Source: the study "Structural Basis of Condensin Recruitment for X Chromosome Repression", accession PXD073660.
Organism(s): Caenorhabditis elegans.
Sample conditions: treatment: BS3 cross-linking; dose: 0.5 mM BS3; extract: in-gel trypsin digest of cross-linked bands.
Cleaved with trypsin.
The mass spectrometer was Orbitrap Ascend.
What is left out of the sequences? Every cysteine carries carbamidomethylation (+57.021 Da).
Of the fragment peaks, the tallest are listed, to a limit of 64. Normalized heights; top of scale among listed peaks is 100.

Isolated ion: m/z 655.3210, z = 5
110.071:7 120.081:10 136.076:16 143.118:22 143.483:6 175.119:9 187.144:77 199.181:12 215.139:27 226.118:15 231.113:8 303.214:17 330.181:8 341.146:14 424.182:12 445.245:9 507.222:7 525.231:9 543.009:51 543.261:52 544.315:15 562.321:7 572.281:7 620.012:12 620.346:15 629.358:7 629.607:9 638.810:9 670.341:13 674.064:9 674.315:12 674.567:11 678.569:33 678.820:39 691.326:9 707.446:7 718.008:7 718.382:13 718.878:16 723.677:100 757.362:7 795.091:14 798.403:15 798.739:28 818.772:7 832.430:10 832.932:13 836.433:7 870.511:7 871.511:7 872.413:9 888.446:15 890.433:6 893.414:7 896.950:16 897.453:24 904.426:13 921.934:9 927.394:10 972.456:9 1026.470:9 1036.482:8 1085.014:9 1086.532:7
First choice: TIFTVPQDTTPGATSNDLHHLVSVM[Dioxidation]CDKR (prob. 40%)
Observed mass: 3271.569 Da
Marked peaks:
y19(3+): 723.677
a2: 187.144
b2: 215.139
y2: 303.214
PGA internal: 226.118
b5-H2O: 544.315
PQD internal: 341.146
y24(3+): 904.426
Imm-F: 120.081
y7: 927.394
b4-H2O: 445.245
y18(3+): 691.326
y15(2+): 921.934
y8: 1026.470
y16(2+): 972.456
y1: 175.119
y19(2+): 1085.014
y10(2+): 638.810
y18(2+): 1036.482
b5: 562.321
y20(3+): 757.362
Imm-H: 110.071